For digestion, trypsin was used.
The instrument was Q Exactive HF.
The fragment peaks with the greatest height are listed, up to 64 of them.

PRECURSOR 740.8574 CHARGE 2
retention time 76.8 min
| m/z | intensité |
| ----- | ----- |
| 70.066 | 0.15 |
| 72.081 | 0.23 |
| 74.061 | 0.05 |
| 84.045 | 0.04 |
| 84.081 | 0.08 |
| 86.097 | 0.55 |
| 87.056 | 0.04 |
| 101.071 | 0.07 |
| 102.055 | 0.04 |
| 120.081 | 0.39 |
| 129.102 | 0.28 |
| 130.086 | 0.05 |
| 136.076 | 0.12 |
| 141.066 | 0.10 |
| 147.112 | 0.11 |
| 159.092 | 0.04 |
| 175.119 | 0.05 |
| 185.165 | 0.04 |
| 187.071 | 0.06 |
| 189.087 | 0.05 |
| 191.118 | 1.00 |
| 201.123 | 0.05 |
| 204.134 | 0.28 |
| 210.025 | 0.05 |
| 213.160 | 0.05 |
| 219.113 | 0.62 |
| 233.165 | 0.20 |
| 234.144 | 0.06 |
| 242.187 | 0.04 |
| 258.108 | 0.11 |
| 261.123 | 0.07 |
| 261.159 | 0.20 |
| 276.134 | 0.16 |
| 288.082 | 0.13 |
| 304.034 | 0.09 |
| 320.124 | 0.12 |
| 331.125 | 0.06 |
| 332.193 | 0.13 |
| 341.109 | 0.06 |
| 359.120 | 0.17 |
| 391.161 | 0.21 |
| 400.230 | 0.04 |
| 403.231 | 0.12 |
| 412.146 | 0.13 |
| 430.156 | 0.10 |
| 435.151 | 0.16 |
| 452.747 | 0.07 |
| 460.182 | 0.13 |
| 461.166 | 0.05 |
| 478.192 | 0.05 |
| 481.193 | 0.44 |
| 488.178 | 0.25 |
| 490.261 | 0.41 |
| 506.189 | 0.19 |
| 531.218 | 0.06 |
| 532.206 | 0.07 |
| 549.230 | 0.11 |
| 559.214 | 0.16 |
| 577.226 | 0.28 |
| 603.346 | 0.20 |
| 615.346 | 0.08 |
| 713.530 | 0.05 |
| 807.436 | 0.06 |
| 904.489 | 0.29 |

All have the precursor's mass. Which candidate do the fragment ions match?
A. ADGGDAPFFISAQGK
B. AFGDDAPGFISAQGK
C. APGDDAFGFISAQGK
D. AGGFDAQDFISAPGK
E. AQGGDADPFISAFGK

B - AFGDDAPGFISAQGK. Match counts for b and y ions: 7 for A, 14 for B, 7 for C, 2 for D and 2 for E.

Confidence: 99%
Ions assigned: a2 191.12, b2 219.11, imm(L/I) 86.10, y5 490.26, imm(F) 120.08, y9 904.49, y1-H2O 129.10, b6 577.23, y2 204.13, b5-H2O 488.18, b4 391.16, FI internal 261.16, FI-CO internal 233.17, y6 603.35, b5 506.19, GDDA internal 359.12, b3 276.13, b6-H2O 559.21, FGDD internal 435.15, imm(P) 70.07, y3 332.19, GDD internal 288.08, FGD internal 320.12, y4 403.23, a6 549.23, y1 147.11, imm(K-NH3) 84.08, y9^2+ 452.75, imm(Q) 101.07, DA internal 187.07, y8 807.44, IS internal 201.12, a5 478.19, y1-NH3 130.09, imm(Q-NH3) 84.05